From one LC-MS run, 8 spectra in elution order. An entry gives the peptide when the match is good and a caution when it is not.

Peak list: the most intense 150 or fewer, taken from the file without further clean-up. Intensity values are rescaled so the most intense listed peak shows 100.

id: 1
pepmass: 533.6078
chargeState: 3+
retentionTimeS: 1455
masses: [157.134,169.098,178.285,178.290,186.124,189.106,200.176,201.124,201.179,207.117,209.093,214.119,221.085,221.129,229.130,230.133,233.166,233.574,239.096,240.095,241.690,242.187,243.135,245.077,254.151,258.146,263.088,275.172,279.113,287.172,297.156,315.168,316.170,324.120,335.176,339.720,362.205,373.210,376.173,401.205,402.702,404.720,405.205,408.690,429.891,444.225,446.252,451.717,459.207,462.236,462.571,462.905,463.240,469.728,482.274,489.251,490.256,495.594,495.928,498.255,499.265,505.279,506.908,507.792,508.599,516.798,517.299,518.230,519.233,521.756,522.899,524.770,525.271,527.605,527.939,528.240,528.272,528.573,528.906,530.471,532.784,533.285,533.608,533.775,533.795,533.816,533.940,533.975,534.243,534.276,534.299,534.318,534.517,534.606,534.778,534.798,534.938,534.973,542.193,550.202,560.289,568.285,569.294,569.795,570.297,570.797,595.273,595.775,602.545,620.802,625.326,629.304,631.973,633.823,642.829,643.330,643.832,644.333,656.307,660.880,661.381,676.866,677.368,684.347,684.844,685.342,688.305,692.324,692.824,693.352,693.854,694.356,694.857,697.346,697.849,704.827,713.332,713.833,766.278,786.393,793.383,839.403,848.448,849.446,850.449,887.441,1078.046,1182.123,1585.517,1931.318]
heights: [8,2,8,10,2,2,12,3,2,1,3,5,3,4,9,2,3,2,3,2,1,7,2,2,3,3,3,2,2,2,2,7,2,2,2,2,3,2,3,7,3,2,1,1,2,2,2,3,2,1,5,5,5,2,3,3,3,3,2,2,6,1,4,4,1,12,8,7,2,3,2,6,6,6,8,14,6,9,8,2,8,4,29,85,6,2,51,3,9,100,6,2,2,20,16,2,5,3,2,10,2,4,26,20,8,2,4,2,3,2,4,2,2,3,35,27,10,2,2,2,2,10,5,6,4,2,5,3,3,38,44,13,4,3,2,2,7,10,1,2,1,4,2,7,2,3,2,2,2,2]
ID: GGVTFAARPQDHSQK
Estimated probability: 0.99
Alternatives: -
Peak assignments: 186.124 = a3; 214.119 = b3; 258.146 = y2-NH3; 275.172 = y2; 287.172 = a4; 297.156 = b4-H2O; 315.168 = b4; 316.170 = b4 13C; 362.205 = y3; 444.225 = b5-H2O; 446.252 = internal FAAR; 462.236 = b5; 462.571 = y12+++; 462.905 = y12+++ 13C; 463.240 = y12+++ 13C2; 489.251 = y8-H2O++; 495.594 = y13+++; 495.928 = y13+++ 13C; 498.255 = y8++; 499.265 = y4; 524.770 = y9-H2O++; 525.271 = y9-H2O++ 13C; 527.605 = p-H2O+++; 527.939 = p-H2O+++ 13C; 528.272 = p-H2O+++ 13C2; 533.608 = p+++; 560.289 = y10-H2O++; 569.294 = y10++; 569.795 = y10++ 13C; 570.297 = y10++ 13C2; 570.797 = y10++ 13C3; 633.823 = y11-H2O++; 642.829 = y11++; 643.330 = y11++ 13C; 643.832 = y11++ 13C2; 644.333 = y11++ 13C3; 684.347 = y12-H2O++; 684.844 = y12-H2O++ 13C; 685.342 = y12-H2O++ 13C2; 693.352 = y12++; 693.854 = y12++ 13C; 694.356 = y12++ 13C2; 694.857 = y12++ 13C3; 839.403 = y7

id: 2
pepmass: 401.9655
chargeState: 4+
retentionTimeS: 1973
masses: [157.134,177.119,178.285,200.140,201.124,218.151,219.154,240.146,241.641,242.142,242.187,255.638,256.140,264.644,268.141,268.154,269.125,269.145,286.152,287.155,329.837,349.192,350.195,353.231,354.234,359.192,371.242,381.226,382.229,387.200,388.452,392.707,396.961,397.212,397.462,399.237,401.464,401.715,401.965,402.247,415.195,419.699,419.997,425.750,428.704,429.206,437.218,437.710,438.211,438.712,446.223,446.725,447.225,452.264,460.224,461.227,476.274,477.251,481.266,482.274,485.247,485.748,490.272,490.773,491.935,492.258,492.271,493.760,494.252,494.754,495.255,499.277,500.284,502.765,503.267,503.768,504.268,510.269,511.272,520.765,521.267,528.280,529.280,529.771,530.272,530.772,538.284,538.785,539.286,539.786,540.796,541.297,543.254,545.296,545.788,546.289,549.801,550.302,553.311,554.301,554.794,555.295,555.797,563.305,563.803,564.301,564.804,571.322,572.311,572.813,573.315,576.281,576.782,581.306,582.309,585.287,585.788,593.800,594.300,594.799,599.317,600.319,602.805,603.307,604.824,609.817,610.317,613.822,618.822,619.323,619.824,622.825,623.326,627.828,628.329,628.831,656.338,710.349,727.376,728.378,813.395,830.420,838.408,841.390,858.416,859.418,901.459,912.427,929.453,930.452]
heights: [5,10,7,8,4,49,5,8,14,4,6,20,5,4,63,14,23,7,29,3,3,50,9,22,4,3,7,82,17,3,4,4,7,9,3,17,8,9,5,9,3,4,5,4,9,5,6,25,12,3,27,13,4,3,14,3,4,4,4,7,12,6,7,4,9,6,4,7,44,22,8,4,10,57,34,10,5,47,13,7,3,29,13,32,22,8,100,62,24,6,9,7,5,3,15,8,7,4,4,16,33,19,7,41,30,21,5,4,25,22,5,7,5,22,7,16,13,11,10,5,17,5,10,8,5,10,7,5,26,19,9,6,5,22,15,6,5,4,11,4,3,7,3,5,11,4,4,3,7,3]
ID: ERLEALREEQMAK at M+2
Estimated probability: 0.99
Alternatives: -
Peak assignments: 200.140 = y2-H2O; 201.124 = y2-NH3; 218.151 = y2; 219.154 = y2 13C; 255.638 = b4-H2O++; 256.140 = b4-H2O++ 13C; 264.644 = b4++; 268.141 = b2-H2O; 269.125 = b2-NH3; 269.145 = b2-H2O 13C; 286.152 = b2; 287.155 = b2 13C; 349.192 = y3; 350.195 = y3 13C; 359.192 = y9+++; 371.242 = a3; 381.226 = b3-H2O; 382.229 = b3-H2O 13C; 396.961 = p-H2O++++; 397.212 = p-H2O++++ 13C; 397.462 = p-H2O++++ 13C2; 399.237 = b3; 401.464 = p++++; 401.715 = p++++ 13C; 401.965 = p++++ 13C2; 415.195 = internal REE; 425.750 = b7-H2O++; 437.218 = y7-H2O++; 437.710 = y7-NH3++; 438.211 = y7-NH3++ 13C; 438.712 = y7-NH3++ 13C2; 446.223 = y7++; 446.725 = y7++ 13C; 447.225 = y7++ 13C2; 460.224 = y4-NH3; 461.227 = y4-NH3 13C; 477.251 = y4; 490.272 = b8-H2O++; 490.773 = b8-H2O++ 13C; 491.935 = y12+++; 492.271 = y12+++ 13C; 493.760 = y8-H2O++; 494.252 = y8-NH3++; 494.754 = y8-NH3++ 13C; 495.255 = y8-NH3++ 13C2; 499.277 = b8++; 500.284 = a4; 502.765 = y8++; 503.267 = y8++ 13C; 503.768 = y8++ 13C2; 504.268 = y8++ 13C3; 510.269 = b4-H2O; 511.272 = b4-H2O 13C; 528.280 = b4; 529.280 = b4 13C; 529.771 = y9-NH3++; 530.272 = y9-NH3++ 13C; 530.772 = y9-NH3++ 13C2; 538.284 = y9++; 538.785 = y9++ 13C; 539.286 = y9++ 13C2; 539.786 = y9++ 13C3; 543.254 = internal REEQ; 554.794 = b9-H2O++; 555.295 = b9-H2O++ 13C; 555.797 = b9-H2O++ 13C2; 571.322 = a5; 581.306 = b5-H2O; 582.309 = b5-H2O 13C; 593.800 = y10-H2O++; 594.300 = y10-H2O++ 13C; 594.799 = y10-H2O++ 13C2; 599.317 = b5; 600.319 = b5 13C; 602.805 = y10++; 603.307 = y10++ 13C; 618.822 = b10-H2O++; 619.323 = b10-H2O++ 13C; 619.824 = b10-H2O++ 13C2; 627.828 = b10++; 628.329 = b10++ 13C; 628.831 = b10++ 13C2

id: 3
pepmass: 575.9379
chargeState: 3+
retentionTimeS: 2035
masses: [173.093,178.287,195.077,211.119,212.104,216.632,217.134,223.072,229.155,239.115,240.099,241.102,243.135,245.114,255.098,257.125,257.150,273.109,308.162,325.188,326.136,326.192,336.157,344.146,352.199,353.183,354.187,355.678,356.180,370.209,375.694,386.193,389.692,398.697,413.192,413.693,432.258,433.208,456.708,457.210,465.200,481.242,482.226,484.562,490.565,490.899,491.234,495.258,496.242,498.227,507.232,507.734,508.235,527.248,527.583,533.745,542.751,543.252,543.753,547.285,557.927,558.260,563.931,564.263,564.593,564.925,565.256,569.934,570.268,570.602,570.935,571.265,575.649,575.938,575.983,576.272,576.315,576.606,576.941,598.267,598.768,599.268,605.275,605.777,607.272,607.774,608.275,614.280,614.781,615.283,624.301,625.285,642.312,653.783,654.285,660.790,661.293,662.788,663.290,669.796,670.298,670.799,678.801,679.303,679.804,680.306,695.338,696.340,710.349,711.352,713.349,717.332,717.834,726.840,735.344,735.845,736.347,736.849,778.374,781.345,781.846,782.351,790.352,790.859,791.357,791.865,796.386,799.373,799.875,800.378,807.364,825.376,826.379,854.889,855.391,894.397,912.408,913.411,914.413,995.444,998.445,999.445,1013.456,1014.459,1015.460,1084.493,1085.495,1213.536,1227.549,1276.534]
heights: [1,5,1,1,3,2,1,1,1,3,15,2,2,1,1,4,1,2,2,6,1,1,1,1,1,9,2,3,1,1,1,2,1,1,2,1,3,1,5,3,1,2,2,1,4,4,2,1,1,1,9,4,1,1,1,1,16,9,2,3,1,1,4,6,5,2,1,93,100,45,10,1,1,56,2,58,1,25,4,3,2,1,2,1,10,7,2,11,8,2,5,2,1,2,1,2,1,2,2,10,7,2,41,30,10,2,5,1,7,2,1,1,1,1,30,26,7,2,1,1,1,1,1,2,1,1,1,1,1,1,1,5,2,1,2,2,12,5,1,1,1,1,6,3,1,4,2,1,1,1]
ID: QQIEE(+14.02)ATSDYDREK
Estimated probability: 0.80
Alternatives: QQIE(+14.02)EATSDYDREK - 0.10
Too few site-determining ions to place the modification firmly.
Peak assignments, taking the likeliest candidate: 173.093 = internal AT; 216.632 = y3++; 217.134 = y3++ 13C; 239.115 = b2-H2O; 240.099 = b2-NH3; 241.102 = b2-NH3 13C; 243.135 = internal IE; 245.114 = internal EE(+14.02)-CO; 255.098 = internal EE(+14.02)-H2O; 257.125 = b2; 273.109 = internal EE(+14.02); 326.136 = internal EE(+14.02)A-H2O; 344.146 = internal EE(+14.02)A; 352.199 = b3-H2O; 353.183 = b3-NH3; 354.187 = b3-NH3 13C; 355.678 = y5++; 356.180 = y5++ 13C; 370.209 = b3; 386.193 = internal IEE(+14.02); 413.192 = y6++; 413.693 = y6++ 13C; 432.258 = y3; 456.708 = y7++; 457.210 = y7++ 13C; 481.242 = b4-H2O; 482.226 = b4-NH3; 490.565 = y12+++; 490.899 = y12+++ 13C; 491.234 = y12+++ 13C2; 498.227 = y8-H2O++; 507.232 = y8++; 507.734 = y8++ 13C; 508.235 = y8++ 13C2; 533.745 = y9-H2O++; 542.751 = y9++; 543.252 = y9++ 13C; 543.753 = y9++ 13C2; 547.285 = y4; 569.934 = p-H2O+++; 570.268 = p-H2O+++ 13C; 570.602 = p-H2O+++ 13C2; 570.935 = p-H2O+++ 13C3; 575.938 = p+++; 576.272 = p+++ 13C; 576.606 = p+++ 13C2; 576.941 = p+++ 13C3; 605.275 = y10-H2O++; 605.777 = y10-H2O++ 13C; 614.280 = y10++; 614.781 = y10++ 13C; 615.283 = y10++ 13C2; 624.301 = b5-H2O; 625.285 = b5-NH3; 642.312 = b5; 669.796 = y11-H2O++; 670.298 = y11-H2O++ 13C; 670.799 = y11-H2O++ 13C2; 678.801 = y11++; 679.303 = y11++ 13C; 679.804 = y11++ 13C2; 680.306 = y11++ 13C3; 695.338 = b6-H2O; 696.340 = b6-H2O 13C; 710.349 = y5; 711.352 = y5 13C; 713.349 = b6; 735.344 = y12++; 735.845 = y12++ 13C; 736.347 = y12++ 13C2; 736.849 = y12++ 13C3; 781.345 = b13-H2O++; 781.846 = b13-H2O++ 13C; 782.351 = b13-H2O++ 13C2; 790.352 = b13++; 790.859 = y13-NH3++; 791.357 = y13-NH3++ 13C; 791.865 = y13-NH3++ 13C2; 796.386 = b7-H2O; 799.373 = y13++; 799.875 = y13++ 13C; 800.378 = y13++ 13C2; 807.364 = y6-H2O; 825.376 = y6; 826.379 = y6 13C; 894.397 = y7-H2O; 912.408 = y7; 913.411 = y7 13C; 914.413 = y7 13C2; 995.444 = y8-H2O; 998.445 = b9-H2O; 999.445 = b9-H2O 13C; 1013.456 = y8; 1014.459 = y8 13C; 1015.460 = y8 13C2; 1084.493 = y9; 1085.495 = y9 13C; 1227.549 = y10; 1276.534 = b11-H2O

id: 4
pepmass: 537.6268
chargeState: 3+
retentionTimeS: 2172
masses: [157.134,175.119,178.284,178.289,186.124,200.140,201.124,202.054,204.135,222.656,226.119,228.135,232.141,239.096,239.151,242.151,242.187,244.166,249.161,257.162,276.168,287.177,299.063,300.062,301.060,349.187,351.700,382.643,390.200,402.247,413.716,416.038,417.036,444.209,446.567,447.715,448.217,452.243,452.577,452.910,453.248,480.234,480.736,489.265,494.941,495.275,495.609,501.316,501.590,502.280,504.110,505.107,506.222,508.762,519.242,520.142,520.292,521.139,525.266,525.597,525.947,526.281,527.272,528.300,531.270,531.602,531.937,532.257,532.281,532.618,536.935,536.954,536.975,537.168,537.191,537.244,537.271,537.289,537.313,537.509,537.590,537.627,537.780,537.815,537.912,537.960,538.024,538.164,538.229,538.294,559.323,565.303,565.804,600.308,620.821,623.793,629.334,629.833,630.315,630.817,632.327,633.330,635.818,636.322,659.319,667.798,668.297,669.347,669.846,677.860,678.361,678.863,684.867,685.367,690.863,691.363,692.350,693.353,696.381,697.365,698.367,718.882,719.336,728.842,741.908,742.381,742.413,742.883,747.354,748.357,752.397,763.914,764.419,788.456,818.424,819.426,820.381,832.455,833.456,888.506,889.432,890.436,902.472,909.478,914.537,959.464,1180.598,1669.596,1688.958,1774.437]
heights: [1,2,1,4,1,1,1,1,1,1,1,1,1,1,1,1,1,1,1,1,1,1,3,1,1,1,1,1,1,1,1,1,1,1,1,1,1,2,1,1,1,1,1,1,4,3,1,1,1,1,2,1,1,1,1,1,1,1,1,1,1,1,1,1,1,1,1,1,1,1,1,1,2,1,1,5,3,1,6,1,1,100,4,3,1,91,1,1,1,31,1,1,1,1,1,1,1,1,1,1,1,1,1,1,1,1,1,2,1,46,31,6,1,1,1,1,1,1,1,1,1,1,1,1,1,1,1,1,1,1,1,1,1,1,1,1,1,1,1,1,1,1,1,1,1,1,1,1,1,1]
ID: GAKPQINAEEEIRR
Estimated probability: 0.99
Alternatives: -
Peak assignments: 175.119 = y1; 200.140 = internal AK; 222.656 = y3++; 226.119 = internal PQ; 228.135 = internal IN; 239.151 = b3-H2O; 242.151 = internal QI; 257.162 = b3; 287.177 = y4++; 351.700 = y5++; 452.243 = y11+++; 452.577 = y11+++ 13C; 452.910 = y11+++ 13C2; 453.248 = internal PQIN; 494.941 = y12+++; 495.275 = y12+++ 13C; 495.609 = y12+++ 13C2; 508.762 = y8++; 537.627 = p+++; 565.303 = y9++; 565.804 = y9++ 13C; 620.821 = y10-NH3++; 629.334 = y10++; 629.833 = y10++ 13C; 669.347 = y11-NH3++; 669.846 = y11-NH3++ 13C; 677.860 = y11++; 678.361 = y11++ 13C; 678.863 = y11++ 13C2; 718.882 = b13++; 741.908 = y12++; 742.413 = y12++ 13C; 902.472 = y7; 909.478 = b9

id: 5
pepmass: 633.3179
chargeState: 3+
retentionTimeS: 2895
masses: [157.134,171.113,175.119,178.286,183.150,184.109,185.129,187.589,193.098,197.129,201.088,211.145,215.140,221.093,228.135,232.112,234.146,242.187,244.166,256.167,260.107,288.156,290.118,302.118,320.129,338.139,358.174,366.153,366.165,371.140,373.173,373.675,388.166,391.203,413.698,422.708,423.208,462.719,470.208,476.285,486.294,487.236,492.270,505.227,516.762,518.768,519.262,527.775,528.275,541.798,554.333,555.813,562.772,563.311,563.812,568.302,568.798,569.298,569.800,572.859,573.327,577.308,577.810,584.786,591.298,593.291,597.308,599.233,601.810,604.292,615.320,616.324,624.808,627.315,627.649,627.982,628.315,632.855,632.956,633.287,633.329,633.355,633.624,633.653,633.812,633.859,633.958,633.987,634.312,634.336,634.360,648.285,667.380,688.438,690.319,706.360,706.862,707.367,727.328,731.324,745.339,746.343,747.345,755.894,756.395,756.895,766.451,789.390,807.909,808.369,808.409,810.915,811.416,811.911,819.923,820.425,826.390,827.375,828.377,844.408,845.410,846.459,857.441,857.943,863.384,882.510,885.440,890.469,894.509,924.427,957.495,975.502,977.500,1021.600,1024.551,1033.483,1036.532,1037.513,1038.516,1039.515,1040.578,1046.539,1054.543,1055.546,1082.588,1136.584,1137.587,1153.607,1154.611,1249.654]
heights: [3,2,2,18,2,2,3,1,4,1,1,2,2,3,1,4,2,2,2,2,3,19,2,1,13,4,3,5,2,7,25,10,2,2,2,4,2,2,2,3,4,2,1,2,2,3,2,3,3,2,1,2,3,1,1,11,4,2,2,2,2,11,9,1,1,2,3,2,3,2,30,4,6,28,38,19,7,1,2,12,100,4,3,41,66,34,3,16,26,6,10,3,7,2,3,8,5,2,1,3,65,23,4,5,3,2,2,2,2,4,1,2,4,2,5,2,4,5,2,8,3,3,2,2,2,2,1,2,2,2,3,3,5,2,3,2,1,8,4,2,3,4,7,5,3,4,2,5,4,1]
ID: QMQVGGKDPLVPE(+14.02)ENDK
Estimated probability: 0.80
Alternatives: QMQVGGKDPLVPEE(+14.02)NDK - 0.05
Too few site-determining ions to place the modification firmly.
Peak assignments, taking the likeliest candidate: 183.150 = internal PL-CO; 197.129 = internal VP; 211.145 = internal PL; 228.135 = internal QV; 232.112 = a2; 260.107 = b2; 358.174 = y3-H2O; 371.140 = b3-NH3; 373.173 = y6++; 373.675 = y6++ 13C; 388.166 = b3; 413.698 = b8-H2O++; 422.708 = b8++; 423.208 = b8++ 13C; 462.719 = b9-NH3++; 470.208 = b4-NH3; 487.236 = b4; 505.227 = y4; 518.768 = b10-H2O++; 519.262 = b10-NH3++; 527.775 = b10++; 528.275 = b10++ 13C; 568.302 = b11-H2O++; 577.308 = b11++; 577.810 = b11++ 13C; 599.233 = internal PE(+14.02)END; 627.315 = p-H2O+++; 627.649 = p-H2O+++ 13C; 627.982 = p-H2O+++ 13C2; 628.315 = p-H2O+++ 13C3; 648.285 = y5; 706.360 = y13++; 706.862 = y13++ 13C; 707.367 = y13++ 13C2; 727.328 = y6-H2O; 745.339 = y6; 746.343 = y6 13C; 747.345 = y6 13C2; 755.894 = y14++; 756.395 = y14++ 13C; 756.895 = y14++ 13C2; 810.915 = y15-H2O++; 811.416 = y15-NH3++; 811.911 = y15-NH3++ 13C; 819.923 = y15++; 820.425 = y15++ 13C; 826.390 = b8-H2O; 827.375 = b8-NH3; 828.377 = b8-NH3 13C; 844.408 = b8; 845.410 = b8 13C; 885.440 = y16++; 924.427 = b9-NH3; 957.495 = y8; 1036.532 = b10-H2O; 1037.513 = b10-NH3; 1038.516 = b10-NH3 13C; 1039.515 = b10-NH3 13C2; 1054.543 = b10; 1055.546 = b10 13C; 1136.584 = b11-NH3; 1137.587 = b11-NH3 13C; 1153.607 = b11; 1154.611 = b11 13C

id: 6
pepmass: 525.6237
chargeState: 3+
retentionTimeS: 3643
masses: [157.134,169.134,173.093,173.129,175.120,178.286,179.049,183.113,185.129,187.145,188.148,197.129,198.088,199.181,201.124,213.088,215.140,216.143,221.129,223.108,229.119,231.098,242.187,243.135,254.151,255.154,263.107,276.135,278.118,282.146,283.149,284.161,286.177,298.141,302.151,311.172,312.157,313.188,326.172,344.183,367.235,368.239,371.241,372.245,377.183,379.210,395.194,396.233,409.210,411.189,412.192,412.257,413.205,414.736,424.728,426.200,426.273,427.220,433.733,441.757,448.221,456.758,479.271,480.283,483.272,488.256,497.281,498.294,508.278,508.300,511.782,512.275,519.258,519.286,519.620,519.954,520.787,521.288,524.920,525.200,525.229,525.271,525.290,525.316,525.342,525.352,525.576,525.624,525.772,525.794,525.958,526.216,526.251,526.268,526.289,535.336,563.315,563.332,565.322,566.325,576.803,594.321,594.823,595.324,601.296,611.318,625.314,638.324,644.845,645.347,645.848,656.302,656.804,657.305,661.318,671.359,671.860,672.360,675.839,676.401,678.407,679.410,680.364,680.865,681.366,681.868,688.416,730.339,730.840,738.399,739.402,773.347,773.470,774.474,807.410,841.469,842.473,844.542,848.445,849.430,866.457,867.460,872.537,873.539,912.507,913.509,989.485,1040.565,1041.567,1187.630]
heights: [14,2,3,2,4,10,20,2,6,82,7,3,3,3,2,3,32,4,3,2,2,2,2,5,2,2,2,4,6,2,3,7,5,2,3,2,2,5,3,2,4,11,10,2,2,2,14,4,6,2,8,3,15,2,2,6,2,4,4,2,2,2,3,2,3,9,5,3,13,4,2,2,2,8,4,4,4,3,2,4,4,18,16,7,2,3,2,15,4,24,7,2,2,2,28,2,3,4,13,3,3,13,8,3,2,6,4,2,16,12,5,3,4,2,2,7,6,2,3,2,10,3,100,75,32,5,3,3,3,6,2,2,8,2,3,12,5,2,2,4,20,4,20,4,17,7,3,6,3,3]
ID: TIATFQAYLGHPVR at M+1
Estimated probability: 0.99
Alternatives: -
Peak assignments: 157.134 = internal IA-CO; 173.093 = internal AT; 175.120 = y1; 185.129 = internal IA; 187.145 = a2; 188.148 = a2 13C; 197.129 = b2-H2O; 215.140 = b2; 216.143 = b2 13C; 276.135 = internal FQ; 286.177 = b3; 371.241 = y3; 372.245 = y3 13C; 377.183 = internal TFQ; 448.221 = internal ATFQ; 456.758 = y8++; 508.300 = y4; 512.275 = y9-NH3++; 519.286 = p-H2O+++; 519.620 = p-H2O+++ 13C; 519.954 = p-H2O+++ 13C2; 520.787 = y9++; 521.288 = y9++ 13C; 525.290 = p+++; 565.322 = y5; 566.325 = y5 13C; 594.321 = y10++; 594.823 = y10++ 13C; 595.324 = y10++ 13C2; 644.845 = y11++; 645.347 = y11++ 13C; 645.848 = y11++ 13C2; 671.359 = y12-H2O++; 671.860 = y12-H2O++ 13C; 672.360 = y12-H2O++ 13C2; 678.407 = y6; 679.410 = y6 13C; 680.364 = y12++; 680.865 = y12++ 13C; 681.366 = y12++ 13C2; 681.868 = y12++ 13C3; 841.469 = y7; 842.473 = y7 13C; 912.507 = y8; 913.509 = y8 13C; 1040.565 = y9; 1041.567 = y9 13C; 1187.630 = y10

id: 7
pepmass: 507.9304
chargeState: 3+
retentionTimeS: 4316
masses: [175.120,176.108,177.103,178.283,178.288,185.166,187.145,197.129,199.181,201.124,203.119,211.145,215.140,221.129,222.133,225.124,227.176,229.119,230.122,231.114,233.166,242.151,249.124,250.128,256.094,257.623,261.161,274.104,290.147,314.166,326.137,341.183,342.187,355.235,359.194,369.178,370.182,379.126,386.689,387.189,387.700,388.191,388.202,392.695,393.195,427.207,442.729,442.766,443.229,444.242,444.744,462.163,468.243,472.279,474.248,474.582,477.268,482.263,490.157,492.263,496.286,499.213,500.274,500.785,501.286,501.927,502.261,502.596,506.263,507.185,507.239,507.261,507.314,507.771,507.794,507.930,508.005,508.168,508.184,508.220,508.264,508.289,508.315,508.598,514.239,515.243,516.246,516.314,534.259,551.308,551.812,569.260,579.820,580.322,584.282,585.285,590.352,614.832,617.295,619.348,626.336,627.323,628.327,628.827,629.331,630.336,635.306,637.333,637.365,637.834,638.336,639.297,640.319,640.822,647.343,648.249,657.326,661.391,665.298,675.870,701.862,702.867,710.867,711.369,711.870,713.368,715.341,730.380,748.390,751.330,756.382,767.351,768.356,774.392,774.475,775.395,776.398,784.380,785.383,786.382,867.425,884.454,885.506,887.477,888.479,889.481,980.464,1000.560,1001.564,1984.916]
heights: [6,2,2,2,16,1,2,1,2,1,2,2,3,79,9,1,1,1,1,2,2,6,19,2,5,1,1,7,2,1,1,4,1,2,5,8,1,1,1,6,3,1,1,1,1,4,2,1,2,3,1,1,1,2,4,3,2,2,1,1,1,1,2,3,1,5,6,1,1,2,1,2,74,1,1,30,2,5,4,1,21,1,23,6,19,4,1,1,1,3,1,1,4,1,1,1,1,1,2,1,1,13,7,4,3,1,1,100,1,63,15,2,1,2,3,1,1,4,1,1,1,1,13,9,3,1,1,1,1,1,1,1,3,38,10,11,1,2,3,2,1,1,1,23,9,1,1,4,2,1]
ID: TFN(+0.98)GTIIFISHDR
Estimated probability: 0.99
Alternatives: -
Peak assignments: 175.120 = y1; 187.145 = internal TI-CO; 197.129 = internal TI-H2O; 199.181 = internal II-CO; 201.124 = internal IS; 215.140 = internal TI; 221.129 = a2; 222.133 = a2 13C; 227.176 = internal II; 231.114 = b2-H2O; 233.166 = internal IF-CO; 249.124 = b2; 250.128 = b2 13C; 256.094 = internal N(+0.98)GT-H2O; 257.623 = y4++; 261.161 = internal IF; 274.104 = internal N(+0.98)GT; 290.147 = y2; 314.166 = y5++; 387.189 = internal N(+0.98)GTI; 387.700 = y6++; 388.191 = internal N(+0.98)GTI 13C; 388.202 = y6++ 13C; 427.207 = y3; 444.242 = y7++; 444.744 = y7++ 13C; 474.248 = y12+++; 474.582 = y12+++ 13C; 500.785 = y8++; 501.286 = y8++ 13C; 501.927 = p-H2O+++; 502.261 = p-H2O+++ 13C; 502.596 = p-H2O+++ 13C2; 507.930 = p+++; 514.239 = y4; 515.243 = y4 13C; 516.246 = y4 13C2; 551.308 = y9++; 551.812 = y9++ 13C; 579.820 = y10++; 580.322 = y10++ 13C; 617.295 = b6-H2O; 627.323 = y5; 628.327 = y5 13C; 629.331 = y5 13C2; 630.336 = y5 13C3; 635.306 = b6; 637.333 = y11++; 637.834 = y11++ 13C; 638.336 = y11++ 13C2; 701.862 = y12-H2O++; 710.867 = y12++; 711.369 = y12++ 13C; 711.870 = y12++ 13C2; 730.380 = b7-H2O; 748.390 = b7; 756.382 = y6-H2O; 774.392 = y6; 775.395 = y6 13C; 776.398 = y6 13C2; 887.477 = y7; 888.479 = y7 13C; 889.481 = y7 13C2; 1000.560 = y8; 1001.564 = y8 13C

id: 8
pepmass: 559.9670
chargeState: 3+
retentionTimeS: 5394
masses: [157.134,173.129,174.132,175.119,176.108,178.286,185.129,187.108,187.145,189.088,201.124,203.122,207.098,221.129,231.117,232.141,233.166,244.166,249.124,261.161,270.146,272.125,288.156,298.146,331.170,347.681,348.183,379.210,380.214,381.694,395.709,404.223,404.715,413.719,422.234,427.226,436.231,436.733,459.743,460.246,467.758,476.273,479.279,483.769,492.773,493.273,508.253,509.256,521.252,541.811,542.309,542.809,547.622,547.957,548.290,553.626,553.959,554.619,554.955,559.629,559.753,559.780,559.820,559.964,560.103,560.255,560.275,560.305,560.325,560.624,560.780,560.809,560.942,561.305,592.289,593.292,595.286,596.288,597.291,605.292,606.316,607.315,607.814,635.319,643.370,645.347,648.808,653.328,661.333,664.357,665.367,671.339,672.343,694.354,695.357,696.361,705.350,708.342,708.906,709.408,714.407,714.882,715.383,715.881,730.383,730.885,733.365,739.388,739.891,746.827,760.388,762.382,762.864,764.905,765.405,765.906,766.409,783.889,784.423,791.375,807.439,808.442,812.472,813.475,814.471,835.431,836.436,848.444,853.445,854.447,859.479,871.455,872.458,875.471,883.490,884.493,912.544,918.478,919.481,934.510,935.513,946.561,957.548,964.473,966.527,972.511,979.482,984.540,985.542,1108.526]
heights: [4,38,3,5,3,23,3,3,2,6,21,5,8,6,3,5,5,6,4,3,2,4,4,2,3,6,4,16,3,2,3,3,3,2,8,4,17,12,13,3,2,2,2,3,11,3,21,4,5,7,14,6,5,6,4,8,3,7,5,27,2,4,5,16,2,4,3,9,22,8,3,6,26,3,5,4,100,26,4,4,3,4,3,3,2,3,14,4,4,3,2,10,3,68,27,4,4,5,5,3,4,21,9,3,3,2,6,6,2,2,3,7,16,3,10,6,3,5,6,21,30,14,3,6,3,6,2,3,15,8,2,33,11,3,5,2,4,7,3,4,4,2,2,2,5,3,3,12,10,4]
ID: SLSTEAT(-18.01)AKIVSEFGR
Estimated probability: 0.50
Alternatives: SLSTE(-18.01)ATAKIVSEFGR - 0.30; something else - 0.20
Too few site-determining ions to place the modification firmly.
Peak assignments, taking the likeliest candidate: 173.129 = a2; 174.132 = a2 13C; 175.119 = y1; 187.108 = internal VS; 189.088 = internal ST; 201.124 = b2; 232.141 = y2; 270.146 = b3-H2O; 288.156 = b3; 298.146 = y5++; 347.681 = y6++; 348.183 = y6++ 13C; 379.210 = y3; 380.214 = y3 13C; 395.709 = y7-NH3++; 404.223 = y7++; 427.226 = b9-H2O++; 436.231 = b9++; 436.733 = b9++ 13C; 483.769 = b10-H2O++; 492.773 = b10++; 493.273 = b10++ 13C; 508.253 = y4; 509.256 = y4 13C; 542.309 = b11++; 542.809 = b11++ 13C; 559.964 = p+++; 595.286 = y5; 596.288 = y5 13C; 597.291 = y5 13C2; 645.347 = y12++; 694.354 = y6; 695.357 = y6 13C; 696.361 = y6 13C2; 730.383 = y14-H2O++; 730.885 = y14-H2O++ 13C; 739.388 = y14++; 739.891 = y14++ 13C; 807.439 = y7; 808.442 = y7 13C; 853.445 = b9-H2O; 854.447 = b9-H2O 13C; 871.455 = b9; 872.458 = b9 13C; 966.527 = b10-H2O; 984.540 = b10; 985.542 = b10 13C

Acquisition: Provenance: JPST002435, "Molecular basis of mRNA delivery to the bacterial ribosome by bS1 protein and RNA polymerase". The specimen is from Escherichia coli. The proteins underwent trypsin digestion. Spectra from Orbitrap Fusion Lumos, fragmentation method HCD.